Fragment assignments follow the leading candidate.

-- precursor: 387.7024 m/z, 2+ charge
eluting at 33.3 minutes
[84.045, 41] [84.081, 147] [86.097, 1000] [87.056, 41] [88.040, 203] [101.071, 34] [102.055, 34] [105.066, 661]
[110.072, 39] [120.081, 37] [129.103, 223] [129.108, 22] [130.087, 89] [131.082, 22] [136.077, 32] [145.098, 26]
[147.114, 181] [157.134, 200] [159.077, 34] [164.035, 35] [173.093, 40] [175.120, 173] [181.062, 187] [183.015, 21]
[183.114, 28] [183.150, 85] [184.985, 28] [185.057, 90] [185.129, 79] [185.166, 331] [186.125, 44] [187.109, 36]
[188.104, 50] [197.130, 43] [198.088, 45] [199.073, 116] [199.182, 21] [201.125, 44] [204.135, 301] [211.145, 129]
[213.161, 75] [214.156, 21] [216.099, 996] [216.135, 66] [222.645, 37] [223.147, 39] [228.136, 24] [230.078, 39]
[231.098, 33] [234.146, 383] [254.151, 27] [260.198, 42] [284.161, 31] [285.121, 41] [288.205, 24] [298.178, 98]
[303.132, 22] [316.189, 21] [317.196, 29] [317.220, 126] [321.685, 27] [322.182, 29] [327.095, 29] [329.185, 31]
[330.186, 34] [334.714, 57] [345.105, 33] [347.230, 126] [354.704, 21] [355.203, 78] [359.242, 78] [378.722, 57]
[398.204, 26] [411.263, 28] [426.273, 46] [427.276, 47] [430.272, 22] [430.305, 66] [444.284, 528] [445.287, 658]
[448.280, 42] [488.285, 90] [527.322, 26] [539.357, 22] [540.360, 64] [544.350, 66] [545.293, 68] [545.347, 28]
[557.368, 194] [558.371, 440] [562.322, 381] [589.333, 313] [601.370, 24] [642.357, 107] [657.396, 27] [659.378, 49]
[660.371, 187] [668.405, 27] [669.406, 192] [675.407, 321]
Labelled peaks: {"86.097": "imm(L/I)", "216.099": "b2", "444.284": "y4", "129.103": "y1-H2O", "88.040": "imm(D)", "147.114": "y1", "84.081": "imm(K-NH3)", "347.230": "y3", "199.073": "b2-NH3", "298.178": "int PSL", "130.087": "y1-NH3", "188.104": "a2", "426.273": "y4-H2O", "198.088": "b2-H2O", "260.198": "y2", "84.045": "imm(Q-NH3)", "222.645": "y4 2+", "101.071": "imm(Q)", "303.132": "a3"}
Proposed peptide: SQDPSLK
Match confidence: highly likely, 95%
PTMs: none | Calculated mass: 773.3919 Da | Backbone bonds with an ion: 5 of 6 | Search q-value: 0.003 | Protein match: Apoptosis-stimulating of p53 protein 2 (TP53BP2, Q13625) | Organism: Homo sapiens | Measured neutral mass: 773.390 Da | Order not fixed by the main ion series: S1-Q2

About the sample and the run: Sample organism: Homo sapiens. Sample details: strain: HSkMC; material: skeletal muscle cells; genotype: overexpression of Flag-tagged cFeimin; treatment: adenoviral infection; bait Flag-cFeimin; time: 48 h differentiation; extract: anti-Flag (DYKDDDK) agarose pull-down; fraction: gel region 50-75 kDa. Proteolytic enzyme: trypsin. Acquisition details: instrument Orbitrap Fusion, fragmentation HCD.